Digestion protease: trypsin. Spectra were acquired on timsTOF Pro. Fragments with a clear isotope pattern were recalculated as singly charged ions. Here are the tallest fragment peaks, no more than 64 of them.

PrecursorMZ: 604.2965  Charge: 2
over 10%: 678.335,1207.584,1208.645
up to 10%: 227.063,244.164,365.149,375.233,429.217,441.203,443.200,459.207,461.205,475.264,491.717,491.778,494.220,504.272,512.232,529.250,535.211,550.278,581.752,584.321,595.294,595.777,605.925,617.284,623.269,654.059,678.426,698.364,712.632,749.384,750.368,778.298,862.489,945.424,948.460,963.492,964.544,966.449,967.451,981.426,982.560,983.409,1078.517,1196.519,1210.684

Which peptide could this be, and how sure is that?
1. EDK[hydroxyisobutyryl]ASSESLR, 90%

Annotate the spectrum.
678.335 = y6; 749.384 = y7; 595.294 = precursor-18^2; 595.777 = precursor-17^2; 459.207 = b3; 963.492 = y8; 375.233 = y3; 504.272 = y4; 1078.517 = y9; 512.232 = b4-18; 617.284 = b5; 441.203 = b3-18; 227.063 = b2-18

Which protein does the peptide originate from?
Vacuolar protein sorting-associated protein 33B (Vps33b, P59016), residues 557 to 566.

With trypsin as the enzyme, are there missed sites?
No missed cleavages.

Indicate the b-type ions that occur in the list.
b3 and b5.